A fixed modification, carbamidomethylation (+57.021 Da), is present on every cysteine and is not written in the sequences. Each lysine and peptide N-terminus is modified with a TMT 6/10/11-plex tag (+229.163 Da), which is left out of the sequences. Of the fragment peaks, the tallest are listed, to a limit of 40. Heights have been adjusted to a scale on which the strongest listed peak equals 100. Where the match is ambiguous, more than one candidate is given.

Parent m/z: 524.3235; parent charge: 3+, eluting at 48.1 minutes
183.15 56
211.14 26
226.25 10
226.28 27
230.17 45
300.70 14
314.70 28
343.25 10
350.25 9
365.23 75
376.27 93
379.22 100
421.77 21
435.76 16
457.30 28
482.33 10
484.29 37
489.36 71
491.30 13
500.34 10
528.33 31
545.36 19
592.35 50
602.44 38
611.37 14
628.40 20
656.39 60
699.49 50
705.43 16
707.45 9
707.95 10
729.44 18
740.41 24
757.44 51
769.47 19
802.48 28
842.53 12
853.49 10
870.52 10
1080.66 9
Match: INAQLPLTDK
Confidence: confident, 99%
PTMs: only the fixed ones
Formula: C65[13C]8H125N15[15N]2O20
Mass error: -0.6 ppm
Share of listed intensity explained: 34%
Cleavages seen: 9 of 9
Protein match: Dephospho-CoA kinase domain-containing protein (DCAKD, Q8WVC6)
Location: 159-168
Taxon: Homo sapiens
Measured neutral mass: 1569.949 Da
Residues whose order the peaks leave open: none
Assigned peaks: 230.17 cleaved tag, 343.25 b1, 376.27 y1, 457.30 b2, 491.30 y2, 500.34 a3, 528.33 b3, 592.35 y3, 656.39 b4, 705.43 y4, 769.47 b5, 802.48 y5, 1080.66 b8

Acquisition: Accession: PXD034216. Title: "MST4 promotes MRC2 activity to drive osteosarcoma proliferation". The material is from Homo sapiens. Conditions of this sample: strain: SaOS-2; material: osteosarcoma cells; tmt mix: MST4 overexpression and empty vector control, three replicates each. The digest was prepared with trypsin. How were the spectra acquired? On Orbitrap Fusion, using HCD.